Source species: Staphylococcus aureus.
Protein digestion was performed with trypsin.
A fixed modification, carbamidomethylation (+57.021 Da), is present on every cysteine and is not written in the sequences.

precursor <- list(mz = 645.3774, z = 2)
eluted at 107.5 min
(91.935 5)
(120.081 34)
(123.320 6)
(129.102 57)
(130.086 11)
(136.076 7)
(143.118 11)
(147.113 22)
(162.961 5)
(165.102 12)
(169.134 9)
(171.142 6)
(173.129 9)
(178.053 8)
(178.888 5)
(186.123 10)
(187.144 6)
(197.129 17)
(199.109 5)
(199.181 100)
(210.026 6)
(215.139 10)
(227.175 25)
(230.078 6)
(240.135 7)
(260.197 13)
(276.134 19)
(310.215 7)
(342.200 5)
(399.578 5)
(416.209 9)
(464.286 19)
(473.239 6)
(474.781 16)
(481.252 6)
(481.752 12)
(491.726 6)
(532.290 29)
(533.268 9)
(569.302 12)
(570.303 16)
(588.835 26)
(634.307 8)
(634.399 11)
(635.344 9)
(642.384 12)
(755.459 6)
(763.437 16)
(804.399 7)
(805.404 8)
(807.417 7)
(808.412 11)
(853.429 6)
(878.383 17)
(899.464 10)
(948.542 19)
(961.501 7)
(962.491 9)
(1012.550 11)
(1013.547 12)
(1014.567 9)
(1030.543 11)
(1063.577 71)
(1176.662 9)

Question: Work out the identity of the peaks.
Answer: 147.113 is y1 +K | 260.197 is y2 +L | 464.286 is y4 +GF | 634.399 is y6 +AV | 763.437 is y7 +E | 948.542 is y9 +GK | 474.781 is y9^2 | 1063.577 is y10 +D | 532.290 is y10^2 | 1176.662 is y11 +I | 588.835 is y11^2 | 227.175 is b2 +II | 342.200 is b3 +D | 1030.543 is b10 | 129.102 is y1-18 | 130.086 is y1-17 | 1012.550 is b10-18 | 1013.547 is b10-17 | 199.181 is a2 | 186.123 is GK internal | 120.081 is Imm-F

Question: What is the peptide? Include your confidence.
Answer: IIDGKEAVGFLK
Confidence: secure
Next best: n/a

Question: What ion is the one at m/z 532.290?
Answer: The peak at m/z 532.290 is assigned to y10^2, which represents the last 10 residues (DGKEAVGFLK), charge 2+.

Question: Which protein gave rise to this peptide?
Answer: Dihydrolipoyllysine-residue succinyltransferase component of 2-oxoglutarate dehydrogenase complex (odhB, Q99U75), residues 395 to 406.

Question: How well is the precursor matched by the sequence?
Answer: Using the theoretical m/z of 645.3768, one obtains an error of +0.9 ppm.

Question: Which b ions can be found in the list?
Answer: b2, b3 and b10.